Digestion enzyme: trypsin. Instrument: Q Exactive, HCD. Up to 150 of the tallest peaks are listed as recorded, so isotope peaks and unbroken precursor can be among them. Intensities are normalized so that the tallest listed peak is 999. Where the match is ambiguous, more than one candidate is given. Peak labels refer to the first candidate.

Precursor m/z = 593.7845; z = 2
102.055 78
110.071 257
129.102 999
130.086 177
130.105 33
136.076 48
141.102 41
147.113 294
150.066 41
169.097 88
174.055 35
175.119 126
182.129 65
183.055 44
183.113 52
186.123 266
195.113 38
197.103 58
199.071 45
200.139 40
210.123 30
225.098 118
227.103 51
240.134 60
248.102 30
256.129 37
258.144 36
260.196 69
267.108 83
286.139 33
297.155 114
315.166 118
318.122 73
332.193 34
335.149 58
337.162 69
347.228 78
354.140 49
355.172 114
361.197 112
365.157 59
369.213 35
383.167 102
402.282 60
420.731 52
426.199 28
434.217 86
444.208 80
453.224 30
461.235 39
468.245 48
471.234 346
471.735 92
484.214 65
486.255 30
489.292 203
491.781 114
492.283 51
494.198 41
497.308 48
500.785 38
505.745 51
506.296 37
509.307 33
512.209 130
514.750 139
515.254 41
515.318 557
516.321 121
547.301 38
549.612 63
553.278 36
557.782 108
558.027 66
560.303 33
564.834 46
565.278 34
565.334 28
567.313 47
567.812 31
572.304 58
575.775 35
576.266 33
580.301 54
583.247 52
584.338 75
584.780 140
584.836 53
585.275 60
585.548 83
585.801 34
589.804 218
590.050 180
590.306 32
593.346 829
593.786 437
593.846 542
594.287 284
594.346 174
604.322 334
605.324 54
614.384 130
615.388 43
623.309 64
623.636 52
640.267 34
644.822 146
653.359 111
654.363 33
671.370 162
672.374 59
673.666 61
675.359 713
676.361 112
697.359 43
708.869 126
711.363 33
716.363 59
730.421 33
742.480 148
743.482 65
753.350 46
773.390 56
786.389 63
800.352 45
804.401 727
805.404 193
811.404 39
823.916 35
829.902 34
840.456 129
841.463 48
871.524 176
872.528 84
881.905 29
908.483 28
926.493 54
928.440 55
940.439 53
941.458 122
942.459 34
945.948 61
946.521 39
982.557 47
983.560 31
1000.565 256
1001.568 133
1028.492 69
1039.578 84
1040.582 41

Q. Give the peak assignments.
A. {"175.119": "y1", "335.149": "y2", "434.217": "y3", "547.301": "y4", "604.322": "y5", "675.359": "y6", "804.401": "y7", "941.458": "y8", "471.234": "y8 2+", "1028.492": "y9", "514.750": "y9 2+", "565.278": "y10 2+", "383.167": "b4", "512.209": "b5", "583.247": "b6", "640.267": "b7", "753.350": "b8", "318.122": "y2-NH3", "786.389": "y7-H2O", "505.745": "y9-H2O 2+", "365.157": "b4-H2O", "494.198": "b5-H2O", "355.172": "a4", "484.214": "a5", "584.780": "precursor-H2O 2+", "593.786": "precursor 2+", "354.140": "SHE internal", "102.055": "imm(E)", "110.071": "imm(H)", "471.735": "y8 2+ M+1", "515.254": "y9 2+ M+1", "594.287": "precursor 2+ M+1", "605.324": "y5 M+1", "676.361": "y6 M+1", "805.404": "y7 M+1", "942.459": "y8 M+1"}

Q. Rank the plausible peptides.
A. GTSHEAGIVC(cam)R, 99%